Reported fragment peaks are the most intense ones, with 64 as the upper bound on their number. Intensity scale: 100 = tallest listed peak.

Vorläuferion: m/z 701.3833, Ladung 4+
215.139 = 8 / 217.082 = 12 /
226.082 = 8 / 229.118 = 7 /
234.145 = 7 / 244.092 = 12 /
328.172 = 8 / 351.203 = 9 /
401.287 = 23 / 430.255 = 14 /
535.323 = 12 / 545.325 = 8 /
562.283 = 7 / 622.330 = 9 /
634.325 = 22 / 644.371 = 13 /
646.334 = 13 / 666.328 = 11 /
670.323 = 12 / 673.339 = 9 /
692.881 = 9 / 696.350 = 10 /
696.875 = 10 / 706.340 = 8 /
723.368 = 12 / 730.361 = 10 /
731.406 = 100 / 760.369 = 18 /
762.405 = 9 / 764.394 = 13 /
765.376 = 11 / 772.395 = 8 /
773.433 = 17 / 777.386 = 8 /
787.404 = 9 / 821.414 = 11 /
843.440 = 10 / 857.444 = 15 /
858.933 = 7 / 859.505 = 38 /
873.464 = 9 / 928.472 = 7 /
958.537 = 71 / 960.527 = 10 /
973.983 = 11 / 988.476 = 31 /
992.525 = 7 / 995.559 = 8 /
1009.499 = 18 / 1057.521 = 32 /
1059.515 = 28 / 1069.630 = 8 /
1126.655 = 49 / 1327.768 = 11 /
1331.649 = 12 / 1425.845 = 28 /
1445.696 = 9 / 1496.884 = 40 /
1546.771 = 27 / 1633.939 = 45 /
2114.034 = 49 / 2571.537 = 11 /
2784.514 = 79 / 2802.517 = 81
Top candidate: ENNKDLVENIHAVSIGPLKSQDILR (good, 90%)
Modifications: none | Error: +0.2 ppm | Cleavages seen: 11 of 24 | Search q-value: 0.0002 | Taxon: Candida albicans | Stretches of unproven order: E1-N2, N3-V7, E8-I10, V13-I15, P17-L18, Q21-D22, I23-R25
Peak identities:
b2-H2O 226.082
b2 244.092
y3 401.287
y7^2+ 430.255
y9^2+ 535.323
y15^3+ 545.325
y5 644.371
precursor-H2O^4+ 696.875
b13-NH3^2+ 730.361
y6 731.406
b16-NH3^2+ 858.933
y7 859.505
y18^2+ 995.559
y9 1069.630
y10 1126.655
y13 1425.845
y14 1496.884
b14-NH3 1546.771
y15 1633.939
precursor 2802.517

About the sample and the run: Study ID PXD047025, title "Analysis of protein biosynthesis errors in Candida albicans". Origin (species): Candida albicans. Peptides were generated by digestion with trypsin. Mass spectrometer used: Q Exactive.